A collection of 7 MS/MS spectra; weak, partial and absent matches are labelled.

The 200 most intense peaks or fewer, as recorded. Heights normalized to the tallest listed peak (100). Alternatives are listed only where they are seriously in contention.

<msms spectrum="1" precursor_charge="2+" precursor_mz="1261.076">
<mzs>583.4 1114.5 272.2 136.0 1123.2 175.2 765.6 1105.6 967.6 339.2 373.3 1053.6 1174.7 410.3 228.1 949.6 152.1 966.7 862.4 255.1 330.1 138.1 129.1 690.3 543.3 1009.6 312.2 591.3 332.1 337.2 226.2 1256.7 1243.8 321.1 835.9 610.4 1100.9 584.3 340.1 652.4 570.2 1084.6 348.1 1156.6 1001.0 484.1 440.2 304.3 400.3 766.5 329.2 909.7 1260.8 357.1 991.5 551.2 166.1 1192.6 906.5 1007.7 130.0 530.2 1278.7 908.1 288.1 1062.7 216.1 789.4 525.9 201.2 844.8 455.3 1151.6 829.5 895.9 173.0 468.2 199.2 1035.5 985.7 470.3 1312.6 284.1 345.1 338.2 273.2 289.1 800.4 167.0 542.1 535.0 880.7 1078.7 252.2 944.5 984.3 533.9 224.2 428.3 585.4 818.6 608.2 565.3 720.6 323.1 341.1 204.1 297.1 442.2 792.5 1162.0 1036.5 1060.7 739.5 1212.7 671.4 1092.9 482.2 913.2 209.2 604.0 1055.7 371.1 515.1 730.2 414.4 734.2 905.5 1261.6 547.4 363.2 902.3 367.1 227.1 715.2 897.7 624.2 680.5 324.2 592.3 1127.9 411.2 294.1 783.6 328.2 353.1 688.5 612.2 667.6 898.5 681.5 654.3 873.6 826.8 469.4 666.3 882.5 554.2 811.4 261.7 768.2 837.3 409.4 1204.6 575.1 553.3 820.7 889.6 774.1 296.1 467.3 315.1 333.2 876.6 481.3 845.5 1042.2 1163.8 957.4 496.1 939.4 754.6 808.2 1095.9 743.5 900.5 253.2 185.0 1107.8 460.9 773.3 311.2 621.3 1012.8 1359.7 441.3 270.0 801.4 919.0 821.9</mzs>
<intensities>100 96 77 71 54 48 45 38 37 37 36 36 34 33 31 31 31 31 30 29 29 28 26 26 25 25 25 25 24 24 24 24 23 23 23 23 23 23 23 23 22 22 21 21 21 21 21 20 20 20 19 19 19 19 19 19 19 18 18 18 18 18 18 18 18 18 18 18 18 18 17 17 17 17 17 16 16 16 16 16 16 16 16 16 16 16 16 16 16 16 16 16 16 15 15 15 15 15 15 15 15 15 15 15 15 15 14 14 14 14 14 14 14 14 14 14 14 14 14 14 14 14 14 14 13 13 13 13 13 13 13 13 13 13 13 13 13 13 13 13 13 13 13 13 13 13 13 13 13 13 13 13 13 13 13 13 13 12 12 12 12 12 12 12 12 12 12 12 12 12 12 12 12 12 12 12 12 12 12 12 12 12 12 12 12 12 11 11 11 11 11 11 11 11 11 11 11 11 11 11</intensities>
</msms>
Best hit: VQSLEGEKLS[Phospho]PKS[Phospho]DIS[Phospho]PLTPR
Est. probability: 85%
Close rivals: VQS[Phospho]LEGEKLS[Phospho]PKSDIS[Phospho]PLTPR (prob. 10%)
The doubt is over which residue is modified.
Mods: phosphorylation on S10, phosphorylation on S13 and phosphorylation on S16
Explained intensity: 16%
Bonds covered: 9 of 20
Protein: Microtubule-associated protein 1B (Map1b, P14873)
Location: 1766-1786
Residues the ladder does not order: V1-Q2, E5-E7, K8-S10, P11-S16, P17-L18
Annotation, taking the likeliest candidate: 175.2 is y1, 228.1 is b2, 272.2 is y2, 315.1 is b3, 373.3 is y3, 400.3 is a4, 410.3 is b4-H2O, 428.3 is b4, 583.4 is y5, 584.3 is y5 iso1, 652.4 is y6-H3PO4, 743.5 is b7, 765.6 is y7-H3PO4, 766.5 is y7-H3PO4 iso1, 967.6 is b9-NH3, 1053.6 is b10-H3PO4, 1151.6 is b10, 1278.7 is b12-H3PO4

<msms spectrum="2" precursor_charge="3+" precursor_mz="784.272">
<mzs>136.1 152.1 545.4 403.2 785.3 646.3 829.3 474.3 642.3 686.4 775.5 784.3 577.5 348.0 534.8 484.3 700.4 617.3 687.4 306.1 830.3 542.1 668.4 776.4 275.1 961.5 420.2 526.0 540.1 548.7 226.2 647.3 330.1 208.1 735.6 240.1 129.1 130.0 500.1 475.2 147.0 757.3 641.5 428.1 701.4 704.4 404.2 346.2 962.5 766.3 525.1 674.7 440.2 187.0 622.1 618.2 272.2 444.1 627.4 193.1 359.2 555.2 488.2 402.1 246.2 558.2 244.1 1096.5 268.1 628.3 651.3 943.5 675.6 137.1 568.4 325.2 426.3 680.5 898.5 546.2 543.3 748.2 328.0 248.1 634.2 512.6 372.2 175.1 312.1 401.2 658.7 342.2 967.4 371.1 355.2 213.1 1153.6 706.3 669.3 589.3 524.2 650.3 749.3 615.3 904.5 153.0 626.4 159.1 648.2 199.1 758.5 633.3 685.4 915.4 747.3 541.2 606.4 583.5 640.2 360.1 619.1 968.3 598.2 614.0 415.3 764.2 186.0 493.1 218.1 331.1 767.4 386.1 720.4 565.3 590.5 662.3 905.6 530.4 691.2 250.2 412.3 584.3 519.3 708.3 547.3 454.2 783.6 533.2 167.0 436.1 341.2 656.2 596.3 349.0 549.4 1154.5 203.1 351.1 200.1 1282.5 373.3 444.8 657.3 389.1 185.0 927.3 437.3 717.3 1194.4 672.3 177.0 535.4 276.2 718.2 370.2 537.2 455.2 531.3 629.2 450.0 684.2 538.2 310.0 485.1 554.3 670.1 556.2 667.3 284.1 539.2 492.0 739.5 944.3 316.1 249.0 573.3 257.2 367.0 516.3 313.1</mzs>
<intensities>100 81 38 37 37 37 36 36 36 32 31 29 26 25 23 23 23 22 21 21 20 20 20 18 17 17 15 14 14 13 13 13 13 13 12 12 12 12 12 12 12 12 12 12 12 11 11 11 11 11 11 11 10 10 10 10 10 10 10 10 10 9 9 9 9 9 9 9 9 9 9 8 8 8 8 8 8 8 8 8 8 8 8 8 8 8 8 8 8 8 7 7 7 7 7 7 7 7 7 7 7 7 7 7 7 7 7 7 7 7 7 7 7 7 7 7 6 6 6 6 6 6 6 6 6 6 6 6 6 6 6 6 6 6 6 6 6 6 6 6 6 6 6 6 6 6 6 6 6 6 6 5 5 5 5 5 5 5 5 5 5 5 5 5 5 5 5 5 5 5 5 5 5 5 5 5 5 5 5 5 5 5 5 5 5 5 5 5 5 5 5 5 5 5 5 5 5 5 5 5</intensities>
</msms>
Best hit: SDREET[Phospho]ES[Phospho]S[Phospho]EGEETAAGAGAK
Est. probability: 98%
Mods: phosphorylation on T6, phosphorylation on S8 and phosphorylation on S9
Explained intensity: 23%
Bonds covered: 16 of 20
Protein: Ceramide synthase 2 (Cers2, Q924Z4)
Location: 341-361
Residues the ladder does not order: S1-D2, T6-E7, S8-E10
Annotation: 147.0 is y1, 203.1 is b2, 218.1 is y2, 275.1 is y3, 346.2 is y4, 359.2 is b3, 403.2 is y5, 404.2 is y5 iso1, 474.3 is y6, 475.2 is y6 iso1, 488.2 is b4, 545.4 is y7, 546.2 is y7 iso1, 617.3 is b5, 618.2 is b5 iso1, 646.3 is y8, 647.3 is y8 iso1, 700.4 is b6-H3PO4, 701.4 is b6-H3PO4 iso1, 757.3 is y9-H2O, 775.5 is y9, 776.4 is y9 iso1, 829.3 is b7-H3PO4, 830.3 is b7-H3PO4 iso1, 904.5 is y10, 927.3 is b7, 961.5 is y11, 962.5 is y11 iso1

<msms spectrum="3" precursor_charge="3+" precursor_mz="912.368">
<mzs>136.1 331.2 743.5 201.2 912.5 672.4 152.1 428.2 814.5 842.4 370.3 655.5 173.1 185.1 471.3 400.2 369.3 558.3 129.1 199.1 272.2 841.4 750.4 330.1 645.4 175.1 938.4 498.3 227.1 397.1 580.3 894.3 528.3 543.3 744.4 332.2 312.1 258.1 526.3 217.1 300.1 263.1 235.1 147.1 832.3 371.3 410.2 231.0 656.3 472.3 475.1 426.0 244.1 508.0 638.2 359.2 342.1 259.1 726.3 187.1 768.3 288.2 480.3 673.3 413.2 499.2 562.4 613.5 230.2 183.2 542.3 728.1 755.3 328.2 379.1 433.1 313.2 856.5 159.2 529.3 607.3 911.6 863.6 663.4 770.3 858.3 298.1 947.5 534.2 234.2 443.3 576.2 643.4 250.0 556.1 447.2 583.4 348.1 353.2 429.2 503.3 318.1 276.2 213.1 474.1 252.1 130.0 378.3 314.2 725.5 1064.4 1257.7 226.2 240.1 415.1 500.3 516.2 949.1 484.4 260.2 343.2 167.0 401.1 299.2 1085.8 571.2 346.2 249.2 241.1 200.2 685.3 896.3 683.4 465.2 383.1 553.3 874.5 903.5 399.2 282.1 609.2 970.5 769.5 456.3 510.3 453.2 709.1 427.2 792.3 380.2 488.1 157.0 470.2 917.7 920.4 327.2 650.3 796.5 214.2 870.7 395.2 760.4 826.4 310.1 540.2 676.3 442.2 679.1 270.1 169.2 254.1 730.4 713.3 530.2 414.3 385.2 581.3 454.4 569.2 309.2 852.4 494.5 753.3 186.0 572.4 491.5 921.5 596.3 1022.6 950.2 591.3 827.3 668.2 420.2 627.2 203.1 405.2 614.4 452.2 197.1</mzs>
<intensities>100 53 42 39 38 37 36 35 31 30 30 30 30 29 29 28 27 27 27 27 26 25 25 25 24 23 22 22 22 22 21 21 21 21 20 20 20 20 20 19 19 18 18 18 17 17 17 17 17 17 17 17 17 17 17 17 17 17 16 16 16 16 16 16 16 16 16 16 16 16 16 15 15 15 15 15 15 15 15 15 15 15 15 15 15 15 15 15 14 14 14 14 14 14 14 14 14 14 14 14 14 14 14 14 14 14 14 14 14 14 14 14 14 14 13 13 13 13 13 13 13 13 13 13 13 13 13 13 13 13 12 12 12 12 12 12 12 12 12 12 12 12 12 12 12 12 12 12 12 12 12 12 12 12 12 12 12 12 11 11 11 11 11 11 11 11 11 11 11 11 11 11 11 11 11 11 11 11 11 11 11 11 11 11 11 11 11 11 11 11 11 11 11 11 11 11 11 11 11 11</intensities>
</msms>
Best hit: FDDSDTEQIAEEGDDNLANSAS[Phospho]PSK
Est. probability: 98%
Mods: phosphorylation on S22
Explained intensity: 12%
Bonds covered: 11 of 24
Protein: 1-phosphatidylinositol 3-phosphate 5-kinase (Pikfyve, Q9Z1T6)
Location: 472-496
Residues the ladder does not order: F1-D2, D3-S4, T6-Q8, I9-L17, N19-S20
Annotation: 147.1 is y1, 234.2 is y2, 263.1 is b2, 331.2 is y3, 400.2 is y4-H3PO4, 465.2 is b4, 471.3 is y5-H3PO4, 498.3 is y4, 558.3 is y6-H3PO4, 569.2 is y5, 580.3 is b5, 672.4 is y7-H3PO4, 673.3 is y7-H3PO4 iso1, 770.3 is y7, 841.4 is y8, 856.5 is y9-H3PO4, 938.4 is b8, 970.5 is y10-H3PO4

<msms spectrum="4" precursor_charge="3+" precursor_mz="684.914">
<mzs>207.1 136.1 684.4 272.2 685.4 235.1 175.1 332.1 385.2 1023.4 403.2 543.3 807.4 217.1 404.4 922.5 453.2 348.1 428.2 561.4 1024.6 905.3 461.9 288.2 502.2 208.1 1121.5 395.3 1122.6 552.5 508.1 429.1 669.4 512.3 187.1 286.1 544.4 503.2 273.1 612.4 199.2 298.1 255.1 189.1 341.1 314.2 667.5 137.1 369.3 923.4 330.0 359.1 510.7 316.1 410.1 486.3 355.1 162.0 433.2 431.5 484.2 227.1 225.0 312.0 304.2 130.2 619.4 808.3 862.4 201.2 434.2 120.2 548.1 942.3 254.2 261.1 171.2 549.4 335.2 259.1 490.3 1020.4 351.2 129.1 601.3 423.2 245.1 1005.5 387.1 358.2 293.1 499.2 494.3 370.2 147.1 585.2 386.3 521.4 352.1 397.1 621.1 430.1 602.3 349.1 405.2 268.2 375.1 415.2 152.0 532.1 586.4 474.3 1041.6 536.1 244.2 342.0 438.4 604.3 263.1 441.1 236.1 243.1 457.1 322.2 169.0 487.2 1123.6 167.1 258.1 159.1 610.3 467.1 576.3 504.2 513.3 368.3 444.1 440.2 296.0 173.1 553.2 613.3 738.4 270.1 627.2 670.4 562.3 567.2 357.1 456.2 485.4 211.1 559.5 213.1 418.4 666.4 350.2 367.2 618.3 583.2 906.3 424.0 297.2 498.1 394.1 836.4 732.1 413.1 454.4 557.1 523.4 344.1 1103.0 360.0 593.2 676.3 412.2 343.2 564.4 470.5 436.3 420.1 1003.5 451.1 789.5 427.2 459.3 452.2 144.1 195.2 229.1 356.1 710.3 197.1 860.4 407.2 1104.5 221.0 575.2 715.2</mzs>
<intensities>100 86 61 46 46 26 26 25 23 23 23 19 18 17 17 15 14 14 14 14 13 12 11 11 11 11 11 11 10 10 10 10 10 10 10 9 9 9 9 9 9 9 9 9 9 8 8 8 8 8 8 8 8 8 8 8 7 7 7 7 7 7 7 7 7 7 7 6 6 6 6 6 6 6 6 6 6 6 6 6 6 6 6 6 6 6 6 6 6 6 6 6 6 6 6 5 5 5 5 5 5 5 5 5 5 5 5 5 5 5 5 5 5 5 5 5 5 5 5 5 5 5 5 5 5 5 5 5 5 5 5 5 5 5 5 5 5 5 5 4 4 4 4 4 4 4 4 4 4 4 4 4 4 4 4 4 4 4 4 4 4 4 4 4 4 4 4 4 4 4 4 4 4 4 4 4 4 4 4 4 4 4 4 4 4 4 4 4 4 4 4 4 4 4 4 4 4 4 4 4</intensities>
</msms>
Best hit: SFSEDAVT[Phospho]DS[Phospho]SGS[Phospho]GTLPR
Est. probability: 30%
Close rivals: SFSEDAVT[Phospho]DSS[Phospho]GS[Phospho]GTLPR (prob. 25%); SFSEDAVTDS[Phospho]S[Phospho]GS[Phospho]GTLPR (prob. 25%); SFS[Phospho]EDAVTDS[Phospho]SGS[Phospho]GTLPR (prob. 5%)
The doubt is over which residue is modified.
Protein: Inverted formin-2 (Inf2, Q0GNC1)
Location: 1216-1233
Annotation, taking the likeliest candidate: 175.1 is y1, 207.1 is a2, 217.1 is b2-H2O, 235.1 is b2, 255.1 is y2-NH3, 272.2 is y2, 385.2 is y3, 386.3 is y3 iso1, 451.1 is b4, 486.3 is y4, 502.2 is y9-H2O 2+, 543.3 is y5, 544.4 is y5 iso1, 612.4 is y6-H3PO4, 613.3 is y6-H3PO4 iso1, 669.4 is y7-H3PO4, 670.4 is y7-H3PO4 iso1, 710.3 is y6

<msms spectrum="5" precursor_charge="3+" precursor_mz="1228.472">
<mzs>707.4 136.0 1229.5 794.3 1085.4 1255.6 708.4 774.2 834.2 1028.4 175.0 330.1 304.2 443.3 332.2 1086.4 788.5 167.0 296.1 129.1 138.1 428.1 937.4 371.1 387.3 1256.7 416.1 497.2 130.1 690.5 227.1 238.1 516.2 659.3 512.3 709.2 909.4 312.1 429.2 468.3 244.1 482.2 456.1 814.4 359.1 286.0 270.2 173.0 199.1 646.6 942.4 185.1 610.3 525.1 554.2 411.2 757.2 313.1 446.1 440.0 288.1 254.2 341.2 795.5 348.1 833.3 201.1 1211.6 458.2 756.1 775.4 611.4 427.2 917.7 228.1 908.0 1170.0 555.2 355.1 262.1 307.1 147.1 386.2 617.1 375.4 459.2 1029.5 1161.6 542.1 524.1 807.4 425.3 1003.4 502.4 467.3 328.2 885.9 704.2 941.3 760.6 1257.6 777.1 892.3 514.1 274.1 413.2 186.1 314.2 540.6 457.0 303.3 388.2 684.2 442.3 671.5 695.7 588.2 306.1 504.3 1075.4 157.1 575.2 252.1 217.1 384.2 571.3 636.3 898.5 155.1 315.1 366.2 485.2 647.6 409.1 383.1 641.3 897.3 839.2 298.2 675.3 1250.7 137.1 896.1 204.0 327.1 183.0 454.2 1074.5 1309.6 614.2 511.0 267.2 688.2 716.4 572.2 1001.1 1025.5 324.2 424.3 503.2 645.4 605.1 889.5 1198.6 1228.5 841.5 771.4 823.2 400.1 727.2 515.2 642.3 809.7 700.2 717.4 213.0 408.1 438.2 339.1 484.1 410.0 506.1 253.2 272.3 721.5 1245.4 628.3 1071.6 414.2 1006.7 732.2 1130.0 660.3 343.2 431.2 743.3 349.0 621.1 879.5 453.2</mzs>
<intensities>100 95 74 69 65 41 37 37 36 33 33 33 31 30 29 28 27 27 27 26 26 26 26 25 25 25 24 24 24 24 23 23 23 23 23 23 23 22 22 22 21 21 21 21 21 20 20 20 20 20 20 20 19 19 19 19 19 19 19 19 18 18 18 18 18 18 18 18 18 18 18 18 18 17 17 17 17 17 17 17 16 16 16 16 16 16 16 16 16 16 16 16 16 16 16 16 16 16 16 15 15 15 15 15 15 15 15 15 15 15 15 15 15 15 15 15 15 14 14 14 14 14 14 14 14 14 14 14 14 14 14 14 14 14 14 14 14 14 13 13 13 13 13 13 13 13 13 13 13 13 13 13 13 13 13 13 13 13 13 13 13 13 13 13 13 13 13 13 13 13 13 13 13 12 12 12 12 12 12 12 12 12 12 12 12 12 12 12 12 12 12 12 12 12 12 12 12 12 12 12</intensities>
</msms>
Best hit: NEDYHDYS[Phospho]STDVS[Phospho]PEESPSEGLGSFSPGSYQR
Est. probability: 20%
Close rivals: NEDYHDYS[Phospho]STDVSPEES[Phospho]PSEGLGSFSPGSYQR (prob. 15%); NEDYHDYSS[Phospho]TDVS[Phospho]PEESPSEGLGSFSPGSYQR (prob. 15%); NEDYHDYSS[Phospho]TDVSPEES[Phospho]PSEGLGSFSPGSYQR (prob. 10%)
The doubt is over which residue is modified.
Annotation, taking the likeliest candidate: 136.0 is immonium Y, 175.0 is y1, 244.1 is b2, 303.3 is y2, 330.1 is b5 2+, 359.1 is b3, 610.3 is y5, 659.3 is b5, 660.3 is b5 iso1, 707.4 is y6, 708.4 is y6 iso1, 774.2 is b6, 775.4 is b6 iso1, 794.3 is y7, 795.5 is y7 iso1, 937.4 is b7, 941.3 is y8, 1028.4 is y9, 1029.5 is y9 iso1, 1085.4 is y10, 1086.4 is y10 iso1, 1198.6 is y11, 1255.6 is y12, 1256.7 is y12 iso1

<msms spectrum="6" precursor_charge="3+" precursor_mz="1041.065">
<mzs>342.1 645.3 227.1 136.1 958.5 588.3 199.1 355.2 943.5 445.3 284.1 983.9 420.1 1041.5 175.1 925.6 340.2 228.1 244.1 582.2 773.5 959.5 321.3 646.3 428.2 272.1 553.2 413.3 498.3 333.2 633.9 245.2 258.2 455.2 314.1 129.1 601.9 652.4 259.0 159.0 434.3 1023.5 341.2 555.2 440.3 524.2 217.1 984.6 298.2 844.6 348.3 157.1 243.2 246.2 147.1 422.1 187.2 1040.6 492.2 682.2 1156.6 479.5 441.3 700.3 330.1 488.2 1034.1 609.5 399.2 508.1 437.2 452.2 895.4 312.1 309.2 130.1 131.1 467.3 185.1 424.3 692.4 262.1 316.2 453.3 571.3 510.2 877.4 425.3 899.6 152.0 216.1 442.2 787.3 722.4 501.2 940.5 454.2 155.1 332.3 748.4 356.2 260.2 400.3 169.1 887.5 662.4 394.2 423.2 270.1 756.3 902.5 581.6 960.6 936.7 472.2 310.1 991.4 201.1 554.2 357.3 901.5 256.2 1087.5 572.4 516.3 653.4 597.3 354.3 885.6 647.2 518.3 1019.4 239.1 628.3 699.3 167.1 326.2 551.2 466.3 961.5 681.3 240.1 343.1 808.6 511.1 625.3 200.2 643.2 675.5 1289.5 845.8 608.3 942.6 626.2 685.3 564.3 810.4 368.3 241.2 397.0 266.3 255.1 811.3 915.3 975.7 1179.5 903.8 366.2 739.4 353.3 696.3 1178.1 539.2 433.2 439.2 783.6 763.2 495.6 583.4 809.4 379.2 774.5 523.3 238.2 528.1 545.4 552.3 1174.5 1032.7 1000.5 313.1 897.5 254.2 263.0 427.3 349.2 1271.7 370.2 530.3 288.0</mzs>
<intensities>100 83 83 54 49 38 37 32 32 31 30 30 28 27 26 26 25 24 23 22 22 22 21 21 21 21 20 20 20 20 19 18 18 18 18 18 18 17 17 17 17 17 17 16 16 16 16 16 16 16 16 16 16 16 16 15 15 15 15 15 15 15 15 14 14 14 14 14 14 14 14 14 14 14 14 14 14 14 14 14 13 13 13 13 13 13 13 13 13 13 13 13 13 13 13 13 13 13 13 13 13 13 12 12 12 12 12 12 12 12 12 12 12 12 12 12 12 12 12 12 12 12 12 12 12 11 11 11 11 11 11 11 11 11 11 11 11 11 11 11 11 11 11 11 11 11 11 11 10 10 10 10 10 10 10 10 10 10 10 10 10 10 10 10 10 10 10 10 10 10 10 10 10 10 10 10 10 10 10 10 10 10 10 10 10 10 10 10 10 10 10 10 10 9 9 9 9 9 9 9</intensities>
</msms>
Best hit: unknown

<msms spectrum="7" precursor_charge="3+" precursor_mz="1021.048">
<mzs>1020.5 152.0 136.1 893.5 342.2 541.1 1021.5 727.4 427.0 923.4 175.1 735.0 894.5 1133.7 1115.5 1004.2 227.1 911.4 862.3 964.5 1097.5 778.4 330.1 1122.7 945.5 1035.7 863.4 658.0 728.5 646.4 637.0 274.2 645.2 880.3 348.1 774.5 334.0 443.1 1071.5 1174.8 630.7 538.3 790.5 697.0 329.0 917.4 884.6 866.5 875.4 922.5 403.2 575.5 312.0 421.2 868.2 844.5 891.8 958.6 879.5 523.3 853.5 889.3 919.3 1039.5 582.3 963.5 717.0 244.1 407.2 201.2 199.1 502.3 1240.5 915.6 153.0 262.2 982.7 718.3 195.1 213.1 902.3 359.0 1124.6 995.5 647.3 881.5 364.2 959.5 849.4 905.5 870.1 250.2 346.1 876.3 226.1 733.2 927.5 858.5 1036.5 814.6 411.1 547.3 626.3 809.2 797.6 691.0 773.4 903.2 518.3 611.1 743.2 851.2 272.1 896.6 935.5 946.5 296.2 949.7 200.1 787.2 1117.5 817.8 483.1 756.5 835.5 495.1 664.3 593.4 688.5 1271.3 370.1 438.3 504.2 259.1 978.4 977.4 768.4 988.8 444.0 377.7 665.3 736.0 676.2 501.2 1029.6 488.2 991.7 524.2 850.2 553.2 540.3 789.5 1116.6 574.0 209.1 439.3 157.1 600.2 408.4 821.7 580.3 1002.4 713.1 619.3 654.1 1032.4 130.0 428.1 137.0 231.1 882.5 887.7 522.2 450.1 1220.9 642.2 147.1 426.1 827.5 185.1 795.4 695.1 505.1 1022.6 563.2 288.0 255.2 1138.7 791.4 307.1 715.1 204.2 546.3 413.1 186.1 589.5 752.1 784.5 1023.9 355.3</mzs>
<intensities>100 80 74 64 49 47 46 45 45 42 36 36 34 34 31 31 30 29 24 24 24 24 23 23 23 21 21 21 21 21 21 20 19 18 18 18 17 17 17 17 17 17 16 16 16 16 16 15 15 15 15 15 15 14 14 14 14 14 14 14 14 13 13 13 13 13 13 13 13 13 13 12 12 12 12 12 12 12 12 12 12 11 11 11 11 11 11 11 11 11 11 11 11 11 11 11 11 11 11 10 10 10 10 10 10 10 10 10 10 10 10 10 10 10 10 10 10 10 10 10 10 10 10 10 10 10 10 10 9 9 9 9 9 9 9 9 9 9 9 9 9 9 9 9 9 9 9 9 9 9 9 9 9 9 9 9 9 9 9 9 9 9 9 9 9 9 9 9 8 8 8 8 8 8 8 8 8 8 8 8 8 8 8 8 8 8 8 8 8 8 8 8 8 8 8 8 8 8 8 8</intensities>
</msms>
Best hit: SRDESASETS[Phospho]T[Phospho]PS[Phospho]EHS[Phospho]AAPSPQVEVR
Est. probability: 75%
Close rivals: SRDESASET[Phospho]ST[Phospho]PS[Phospho]EHS[Phospho]AAPSPQVEVR (prob. 10%)
The doubt is over which residue is modified.
Protein: Unconventional myosin-XVIIIa (Myo18a, Q9JMH9)
Location: 145-170
Annotation, taking the likeliest candidate: 175.1 is y1, 227.1 is b2-NH3, 244.1 is b2, 274.2 is y2, 359.0 is b3, 403.2 is y3, 488.2 is b4, 502.3 is y4, 646.4 is b6, 647.3 is b6 iso1, 727.4 is y6, 728.5 is y6 iso1, 733.2 is b7, 814.6 is y7, 862.3 is b8, 911.4 is y8, 1115.5 is b19-H2O 2+

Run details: The sample analysed here came from Mus musculus. Run on Orbitrap Fusion Lumos. The fragment scans are low resolution (about ±0.5 m/z).